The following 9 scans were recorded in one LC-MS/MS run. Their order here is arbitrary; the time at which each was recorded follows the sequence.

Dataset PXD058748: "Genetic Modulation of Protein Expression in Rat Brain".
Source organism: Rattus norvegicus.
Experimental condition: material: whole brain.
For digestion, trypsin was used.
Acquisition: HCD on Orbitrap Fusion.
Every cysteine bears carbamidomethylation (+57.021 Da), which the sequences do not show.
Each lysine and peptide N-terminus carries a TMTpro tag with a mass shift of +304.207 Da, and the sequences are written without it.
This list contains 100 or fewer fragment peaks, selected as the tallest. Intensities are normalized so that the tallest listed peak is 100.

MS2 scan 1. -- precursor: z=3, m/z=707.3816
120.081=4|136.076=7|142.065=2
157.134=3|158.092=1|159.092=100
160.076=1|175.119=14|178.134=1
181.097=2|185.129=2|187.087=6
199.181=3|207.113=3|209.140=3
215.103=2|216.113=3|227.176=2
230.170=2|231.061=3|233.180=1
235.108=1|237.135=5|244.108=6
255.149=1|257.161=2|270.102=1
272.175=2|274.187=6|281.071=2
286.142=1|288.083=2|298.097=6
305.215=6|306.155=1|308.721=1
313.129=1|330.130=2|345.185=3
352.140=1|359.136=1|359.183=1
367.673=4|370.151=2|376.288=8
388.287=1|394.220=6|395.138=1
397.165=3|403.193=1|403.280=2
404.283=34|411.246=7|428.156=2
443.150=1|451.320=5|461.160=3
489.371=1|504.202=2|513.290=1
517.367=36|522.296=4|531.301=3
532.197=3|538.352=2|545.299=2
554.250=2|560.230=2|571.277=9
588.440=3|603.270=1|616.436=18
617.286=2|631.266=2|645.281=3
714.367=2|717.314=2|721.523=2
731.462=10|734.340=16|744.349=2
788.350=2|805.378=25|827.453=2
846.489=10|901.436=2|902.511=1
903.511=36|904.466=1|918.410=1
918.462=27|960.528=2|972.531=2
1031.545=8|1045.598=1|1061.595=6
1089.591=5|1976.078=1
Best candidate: VLVDDGWILAYCHVR
Estimated probability: 0.99
Assigned peaks: immonium W at 159.09, b(6) at 903.51, b(2) at 517.37, b(1) at 404.28, y(7) at 918.46, y(6) at 805.38, b(3) at 616.44, y(5) at 734.34, y(1) at 175.12, b(4) at 731.46, b(5) at 846.49, y(4) at 571.28, a(1) at 376.29, y(8) at 1031.55, immonium Y at 136.08, y(3) at 411.25, CH internal at 298.10, y(3)-NH3 at 394.22, cleaved tag at 305.22, a(7) at 1061.60, GW internal at 244.11, y(2) at 274.19, b(7) at 1089.59, HV internal at 237.14, y(5) 2+ at 367.67, AYCH internal at 532.20, HV-CO internal at 209.14, DD internal at 231.06, YCH internal at 461.16, GW-CO internal at 216.11, AY-CO internal at 207.11, CHV internal at 397.17, IL-CO internal at 199.18, LA-CO internal at 157.13, a(3) at 588.44, IL internal at 227.18, VDD internal at 330.13, y(6)-NH3 at 788.35, y(4)-NH3 at 554.25, VD internal at 215.10, DDG internal at 288.08, y(2)-NH3 at 257.16, LA internal at 185.13, y(7)-NH3 at 901.44, y(5)-NH3 at 717.31, YCHV internal at 560.23, y(6) 2+ at 403.19, AYC internal at 395.14, y(1)-NH3 at 158.09, CH-CO internal at 270.10, a(2) at 489.37, y(4) 2+ at 286.14, AY internal at 235.11, DGW internal at 359.14
RT: 74.2 min

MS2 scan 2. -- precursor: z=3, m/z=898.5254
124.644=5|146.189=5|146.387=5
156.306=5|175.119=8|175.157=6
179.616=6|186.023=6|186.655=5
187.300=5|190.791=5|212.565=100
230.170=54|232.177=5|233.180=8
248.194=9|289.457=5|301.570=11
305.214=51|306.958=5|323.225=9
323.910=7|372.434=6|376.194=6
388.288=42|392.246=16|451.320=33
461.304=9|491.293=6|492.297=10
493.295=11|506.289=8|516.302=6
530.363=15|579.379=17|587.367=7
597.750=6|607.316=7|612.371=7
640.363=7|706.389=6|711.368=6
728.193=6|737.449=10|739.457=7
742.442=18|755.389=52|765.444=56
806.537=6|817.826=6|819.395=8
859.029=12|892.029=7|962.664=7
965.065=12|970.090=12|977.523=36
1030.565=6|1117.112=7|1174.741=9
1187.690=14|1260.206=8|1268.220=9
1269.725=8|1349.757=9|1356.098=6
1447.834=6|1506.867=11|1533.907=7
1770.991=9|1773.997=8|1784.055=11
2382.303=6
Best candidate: STFDKPKPDGEQK
Estimated probability: 0.99
Assigned peaks: y(4) at 765.44, b(4) at 755.39, cleaved tag at 305.21, y(6) at 977.52, y(1) at 451.32, PKPD internal at 742.44, y(2) at 579.38, b(1) at 392.25, b(5) at 1187.69, b(7) 2+ at 859.03, b(9) 2+ at 965.07, y(9) 2+ at 970.09, b(2) at 493.30, y(8) at 1506.87, KPK internal at 962.66, b(3) at 640.36, a(3) at 612.37
RT: 27.1 min

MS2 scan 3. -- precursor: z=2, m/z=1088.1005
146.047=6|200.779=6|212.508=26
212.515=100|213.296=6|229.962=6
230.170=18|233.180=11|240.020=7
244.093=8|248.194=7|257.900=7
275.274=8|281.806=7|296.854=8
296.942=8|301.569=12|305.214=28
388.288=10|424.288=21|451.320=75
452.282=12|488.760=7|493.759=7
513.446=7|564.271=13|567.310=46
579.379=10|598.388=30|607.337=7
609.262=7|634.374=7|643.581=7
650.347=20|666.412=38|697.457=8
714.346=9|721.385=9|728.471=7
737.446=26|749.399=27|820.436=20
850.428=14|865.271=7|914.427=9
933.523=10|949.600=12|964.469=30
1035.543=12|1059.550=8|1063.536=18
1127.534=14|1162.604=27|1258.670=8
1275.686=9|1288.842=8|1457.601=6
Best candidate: FDM(+15.99)AENVVIVASQK
Estimated probability: 0.99
Assigned peaks: y(1) at 451.32, b(2) at 567.31, y(3) at 666.41, b(6)-CH4SO at 964.47, cleaved tag at 305.21, b(8)-CH4SO at 1162.60, y(4) at 737.45, a(1) at 424.29, b(3)-CH4SO at 650.35, b(7)-CH4SO at 1063.54, b(7) at 1127.53, b(5)-CH4SO at 850.43, y(6) at 949.60, b(1) at 452.28, y(2) at 579.38, b(3) at 714.35, b(9)-CH4SO at 1275.69, b(4)-CH4SO at 721.39, b(5) at 914.43
RT: 76.5 min

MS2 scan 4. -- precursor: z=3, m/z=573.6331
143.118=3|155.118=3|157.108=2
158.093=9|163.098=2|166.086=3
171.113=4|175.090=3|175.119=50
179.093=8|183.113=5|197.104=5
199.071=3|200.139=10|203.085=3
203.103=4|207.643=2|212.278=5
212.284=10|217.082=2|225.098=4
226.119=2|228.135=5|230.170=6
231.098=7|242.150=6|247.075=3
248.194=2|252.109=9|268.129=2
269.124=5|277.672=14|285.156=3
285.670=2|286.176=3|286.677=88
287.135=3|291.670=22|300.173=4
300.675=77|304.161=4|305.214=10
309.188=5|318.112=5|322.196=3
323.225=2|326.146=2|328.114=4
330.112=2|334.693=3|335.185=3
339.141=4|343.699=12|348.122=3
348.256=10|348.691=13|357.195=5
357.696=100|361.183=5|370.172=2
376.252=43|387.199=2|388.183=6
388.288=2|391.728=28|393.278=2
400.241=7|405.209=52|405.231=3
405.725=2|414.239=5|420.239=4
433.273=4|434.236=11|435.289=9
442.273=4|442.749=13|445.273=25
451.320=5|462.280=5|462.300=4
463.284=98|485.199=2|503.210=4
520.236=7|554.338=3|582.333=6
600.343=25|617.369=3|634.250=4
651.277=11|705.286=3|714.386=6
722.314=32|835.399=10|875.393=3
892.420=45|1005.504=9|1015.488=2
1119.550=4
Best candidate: ASHNIGIAMDTER
Estimated probability: 0.99
Assigned peaks: b(4) 2+ at 357.70, b(2) at 463.28, b(3) 2+ at 300.68, y(3) at 405.21, y(1) at 175.12, y(8) at 892.42, b(1) at 376.25, y(6) at 722.31, b(2)-H2O at 445.27, b(3) at 600.34, b(3)-H2O 2+ at 291.67, b(6) 2+ at 442.75, b(4)-H2O 2+ at 348.69, b(6)-NH3 2+ at 434.24, y(5) at 651.28, a(1) at 348.26, NI-CO internal at 200.14, cleaved tag at 305.21, y(7) at 835.40, a(2) at 435.29, y(1)-NH3 at 158.09, y(4)-NH3 2+ at 252.11, y(9) at 1005.50, y(4) at 520.24, TE internal at 231.10, y(3)-NH3 at 388.18, b(3)-H2O at 582.33, GIA internal at 242.15, b(4) at 714.39, SH-CO internal at 197.10, b(5) 2+ at 414.24, NI internal at 228.14, AMD internal at 318.11, y(2) at 304.16, y(4)-NH3 at 503.21, SH internal at 225.10, TE-CO internal at 203.10, SHN internal at 339.14, IG internal at 171.11, y(10) at 1119.55, y(5)-NH3 at 634.25, MD internal at 247.08, b(5)-H2O 2+ at 405.23, IG-CO internal at 143.12, AM internal at 203.09, DT-H2O internal at 199.07, y(2)-NH3 at 287.14, y(6)-NH3 at 705.29, MDT internal at 348.12, NIG internal at 285.16, y(8)-NH3 at 875.39, AM-CO internal at 175.09, y(3)-H2O at 387.20, y(5) 2+ at 326.15, DT internal at 217.08, MDT-H2O internal at 330.11, y(1)-H2O at 157.11, b(5)-NH3 2+ at 405.73
RT: 21.2 min

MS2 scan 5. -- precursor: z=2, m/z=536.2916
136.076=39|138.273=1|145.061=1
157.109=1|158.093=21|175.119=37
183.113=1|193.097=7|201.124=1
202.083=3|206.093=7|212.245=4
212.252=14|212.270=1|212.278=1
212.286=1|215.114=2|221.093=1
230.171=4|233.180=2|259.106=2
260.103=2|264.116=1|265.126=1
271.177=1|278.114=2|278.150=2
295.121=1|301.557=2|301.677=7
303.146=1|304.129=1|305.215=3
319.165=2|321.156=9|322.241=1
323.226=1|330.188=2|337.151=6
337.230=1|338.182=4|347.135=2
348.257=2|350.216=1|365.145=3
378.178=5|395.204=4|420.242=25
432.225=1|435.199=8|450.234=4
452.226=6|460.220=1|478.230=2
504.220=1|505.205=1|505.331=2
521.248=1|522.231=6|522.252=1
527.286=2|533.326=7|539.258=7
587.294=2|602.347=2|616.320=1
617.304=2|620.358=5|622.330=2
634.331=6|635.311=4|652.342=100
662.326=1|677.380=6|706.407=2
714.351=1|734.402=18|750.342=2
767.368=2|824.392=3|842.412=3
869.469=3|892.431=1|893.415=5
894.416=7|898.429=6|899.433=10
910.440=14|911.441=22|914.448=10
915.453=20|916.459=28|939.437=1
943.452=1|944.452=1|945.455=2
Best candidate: DLSGGYR
Estimated probability: 0.99
Assigned peaks: y(6) at 652.34, immonium Y at 136.08, y(1) at 175.12, b(1) at 420.24, y(1)-NH3 at 158.09, b(5) at 734.40, y(2)-NH3 at 321.16, y(4)-NH3 at 435.20, b(2) at 533.33, GY-CO internal at 193.10, y(5) at 539.26, y(6)-H2O at 634.33, y(4) at 452.23, b(4) at 677.38, y(5)-NH3 at 522.23, y(3)-NH3 at 378.18, b(3) at 620.36, y(6)-NH3 at 635.31, y(2) at 338.18, y(3) at 395.20, SGGY internal at 365.15, cleaved tag at 305.22, SGG internal at 202.08, b(3)-H2O at 602.35, a(5) at 706.41, a(2) at 505.33, GGY internal at 278.11, parent-H2O 2+ at 527.29, GY internal at 221.09, LS internal at 201.12, LS-H2O internal at 183.11, y(5)-H2O at 521.25, SG internal at 145.06, y(1)-H2O at 157.11
RT: 13.2 min

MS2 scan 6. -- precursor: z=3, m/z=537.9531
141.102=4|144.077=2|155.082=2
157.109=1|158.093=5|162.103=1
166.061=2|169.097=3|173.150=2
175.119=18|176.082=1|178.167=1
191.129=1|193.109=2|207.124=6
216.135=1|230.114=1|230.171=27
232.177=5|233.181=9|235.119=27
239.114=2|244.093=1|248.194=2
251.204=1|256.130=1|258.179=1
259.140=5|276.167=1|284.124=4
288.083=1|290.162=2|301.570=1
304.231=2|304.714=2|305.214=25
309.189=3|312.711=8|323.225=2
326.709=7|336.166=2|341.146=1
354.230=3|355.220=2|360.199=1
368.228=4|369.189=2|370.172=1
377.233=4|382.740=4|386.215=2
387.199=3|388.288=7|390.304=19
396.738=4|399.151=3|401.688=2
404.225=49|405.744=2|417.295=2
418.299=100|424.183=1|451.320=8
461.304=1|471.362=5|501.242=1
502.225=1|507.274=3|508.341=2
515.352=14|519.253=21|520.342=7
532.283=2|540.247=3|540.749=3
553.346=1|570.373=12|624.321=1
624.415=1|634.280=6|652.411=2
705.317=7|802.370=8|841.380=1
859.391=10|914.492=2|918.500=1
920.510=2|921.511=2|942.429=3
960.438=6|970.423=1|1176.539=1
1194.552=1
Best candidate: LPHTGPADDGATR
Estimated probability: 0.99
Assigned peaks: b(1) at 418.30, y(4) at 404.23, PH internal at 235.12, cleaved tag at 305.21, y(5) at 519.25, a(1) at 390.30, y(1) at 175.12, b(2) at 515.35, y(9) at 859.39, y(8) at 802.37, b(3) 2+ at 326.71, y(7) at 705.32, y(6) at 634.28, PH-CO internal at 207.12, y(10) at 960.44, y(2)-NH3 at 259.14, y(1)-NH3 at 158.09, PAD internal at 284.12, b(5)-H2O 2+ at 396.74, b(4)-H2O 2+ at 368.23, b(4) 2+ at 377.23, PA-CO internal at 141.10, y(10)-H2O at 942.43, PADD internal at 399.15, y(4)-NH3 at 387.20, PA internal at 169.10, y(11)-H2O 2+ M+1 at 540.75, y(11)-H2O 2+ at 540.25, GP internal at 155.08, b(3) at 652.41, PHT internal at 336.17, b(5) 2+ at 405.74, y(8) 2+ at 401.69, HT internal at 239.11, y(4)-H2O at 386.22, GPAD internal at 341.15, DGA internal at 244.09, DDG internal at 288.08, y(2) at 276.17, y(9)-H2O at 841.38, y(5)-NH3 at 502.23, y(1)-H2O at 157.11, GAT internal at 230.11, b(10)-H2O 2+ at 624.32, TGP internal at 256.13, y(12)-H2O at 1176.54, y(5)-H2O at 501.24, a(3) at 624.42, y(12) at 1194.55
RT: 12.7 min

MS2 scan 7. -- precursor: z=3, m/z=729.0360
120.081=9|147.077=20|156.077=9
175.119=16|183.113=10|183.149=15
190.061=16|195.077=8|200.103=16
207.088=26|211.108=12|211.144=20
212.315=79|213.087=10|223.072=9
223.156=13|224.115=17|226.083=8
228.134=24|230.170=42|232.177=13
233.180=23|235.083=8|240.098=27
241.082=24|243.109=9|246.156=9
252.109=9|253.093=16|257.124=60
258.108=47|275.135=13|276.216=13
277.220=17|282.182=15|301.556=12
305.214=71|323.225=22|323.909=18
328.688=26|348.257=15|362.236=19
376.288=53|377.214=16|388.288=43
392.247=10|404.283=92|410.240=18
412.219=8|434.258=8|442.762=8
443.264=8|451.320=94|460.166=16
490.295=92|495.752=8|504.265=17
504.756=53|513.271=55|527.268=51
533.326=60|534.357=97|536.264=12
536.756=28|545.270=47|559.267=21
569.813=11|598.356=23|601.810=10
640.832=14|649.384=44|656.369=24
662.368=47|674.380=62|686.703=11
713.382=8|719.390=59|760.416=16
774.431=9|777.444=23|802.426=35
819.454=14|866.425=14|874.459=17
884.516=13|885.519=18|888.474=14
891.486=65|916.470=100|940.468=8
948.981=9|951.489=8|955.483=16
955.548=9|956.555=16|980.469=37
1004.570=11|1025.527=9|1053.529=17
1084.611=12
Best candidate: VEEGM(+15.99)NHINQDM(+15.99)K
Estimated probability: 0.99
Assigned peaks: b(6)-CH4SO at 916.47, y(2)-CH4SO at 534.36, y(1) at 451.32, b(1) at 404.28, cleaved tag at 305.21, y(5)-CH4SO at 891.49, b(2) at 533.33, b(4) at 719.39, a(1) at 376.29, b(3) at 662.37, y(3)-CH4SO at 649.38, b(6) at 980.47, b(5)-CH4SO at 802.43, y(2) at 598.36, y(4)-CH4SO at 777.44, b(7) 2+ at 559.27, b(7)-CH4SO at 1053.53, y(5) at 955.48, b(5) at 866.43, y(6)-CH4SO at 1004.57, y(3) at 713.38, y(4)-H2O 2+ at 412.22
RT: 34.1 min

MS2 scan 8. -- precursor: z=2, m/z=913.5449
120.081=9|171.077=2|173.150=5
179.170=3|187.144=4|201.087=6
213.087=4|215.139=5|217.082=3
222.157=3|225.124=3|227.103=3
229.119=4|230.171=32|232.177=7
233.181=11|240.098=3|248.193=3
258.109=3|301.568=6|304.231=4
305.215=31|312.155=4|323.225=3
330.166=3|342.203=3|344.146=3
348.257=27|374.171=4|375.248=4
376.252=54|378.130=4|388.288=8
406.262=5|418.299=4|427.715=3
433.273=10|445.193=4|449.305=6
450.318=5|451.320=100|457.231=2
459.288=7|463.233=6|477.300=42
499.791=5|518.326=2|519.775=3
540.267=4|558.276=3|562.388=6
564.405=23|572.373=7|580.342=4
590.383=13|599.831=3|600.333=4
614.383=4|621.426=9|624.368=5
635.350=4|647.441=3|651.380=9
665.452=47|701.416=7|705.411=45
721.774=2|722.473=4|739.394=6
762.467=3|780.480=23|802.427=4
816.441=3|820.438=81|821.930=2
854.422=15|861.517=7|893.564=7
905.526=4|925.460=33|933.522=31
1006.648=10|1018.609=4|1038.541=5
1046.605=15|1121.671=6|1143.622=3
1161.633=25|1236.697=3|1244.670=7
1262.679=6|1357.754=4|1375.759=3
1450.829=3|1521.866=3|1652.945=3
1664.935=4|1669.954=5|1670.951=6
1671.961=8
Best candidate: ATLDDLLDTLK
Estimated probability: 0.99
Assigned peaks: y(1) at 451.32, b(5) at 820.44, b(1) at 376.25, y(3) at 665.45, b(4) at 705.41, b(2) at 477.30, cleaved tag at 305.22, b(6) at 933.52, a(1) at 348.26, b(8) at 1161.63, y(4) at 780.48, y(2) at 564.41, b(7) at 1046.61, b(3) at 590.38, y(6) at 1006.65, y(5) at 893.56, b(2)-H2O at 459.29, b(9)-H2O at 1244.67, b(3)-H2O at 572.37, b(9) at 1262.68, a(2) at 449.31, a(3) at 562.39, y(7) at 1121.67, TL internal at 215.14, a(7) at 1018.61, TLD-H2O internal at 312.16, LD internal at 229.12, TLDD internal at 445.19, TL-CO internal at 187.14, a(6) at 905.53, b(10)-H2O at 1357.75, b(5)-H2O at 802.43, LDD internal at 344.15, DLL internal at 342.20, y(8) at 1236.70, TLD internal at 330.17, DT internal at 217.08, b(8)-H2O at 1143.62, y(4)-H2O at 762.47, b(10) at 1375.76, y(10) at 1450.83, y(3)-H2O at 647.44, LDDL internal at 457.23
RT: 83.8 min

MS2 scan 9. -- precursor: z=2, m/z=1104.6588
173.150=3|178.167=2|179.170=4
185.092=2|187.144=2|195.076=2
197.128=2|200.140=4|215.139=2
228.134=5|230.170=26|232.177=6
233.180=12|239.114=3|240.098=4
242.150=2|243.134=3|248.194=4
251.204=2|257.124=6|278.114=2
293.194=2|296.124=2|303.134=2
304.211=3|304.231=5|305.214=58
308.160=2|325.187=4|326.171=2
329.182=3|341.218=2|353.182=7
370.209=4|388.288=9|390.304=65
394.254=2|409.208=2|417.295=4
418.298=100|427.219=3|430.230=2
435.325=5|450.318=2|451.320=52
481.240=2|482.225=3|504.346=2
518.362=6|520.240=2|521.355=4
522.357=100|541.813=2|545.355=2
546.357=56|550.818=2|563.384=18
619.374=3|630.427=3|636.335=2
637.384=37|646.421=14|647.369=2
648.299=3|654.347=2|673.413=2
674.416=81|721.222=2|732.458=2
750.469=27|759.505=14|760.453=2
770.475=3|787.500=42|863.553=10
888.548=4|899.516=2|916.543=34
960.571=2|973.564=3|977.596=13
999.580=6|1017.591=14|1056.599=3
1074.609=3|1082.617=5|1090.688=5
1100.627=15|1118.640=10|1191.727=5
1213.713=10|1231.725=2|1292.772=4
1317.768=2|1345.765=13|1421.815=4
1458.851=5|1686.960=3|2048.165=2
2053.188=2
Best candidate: IQQIETTLNILDAK
Estimated probability: 0.99
Assigned peaks: y(2) at 522.36, b(1) at 418.30, b(3) at 674.42, a(1) at 390.30, cleaved tag at 305.21, b(2) at 546.36, y(1) at 451.32, b(4) at 787.50, y(3) at 637.38, b(5) at 916.54, y(4) at 750.47, b(7)-H2O at 1100.63, b(6) at 1017.59, a(4) at 759.51, a(3) at 646.42, y(6) at 977.60, b(9) at 1345.77, y(5) at 863.55, b(8)-H2O at 1213.71, b(7) at 1118.64, QQ internal at 257.12, a(2) at 518.36, b(6)-H2O at 999.58, y(7) at 1090.69, LN internal at 228.13, y(8) at 1191.73, b(10) at 1458.85, y(10) at 1421.82, y(9) at 1292.77, LN-CO internal at 200.14, QQI internal at 370.21, a(5) at 888.55, b(12) at 1686.96, TLN internal at 329.18, IE internal at 243.13, y(3)-H2O at 619.37, b(4)-NH3 at 770.48, y(4)-H2O at 732.46, a(9) at 1317.77, QI internal at 242.15, b(8) at 1231.73, TL internal at 215.14, TL-H2O internal at 197.13, b(5)-NH3 at 899.52, y(2)-H2O at 504.35, y(6)-NH3 at 960.57, LNI internal at 341.22, TL-CO internal at 187.14, TTLN internal at 430.23
RT: 83.9 min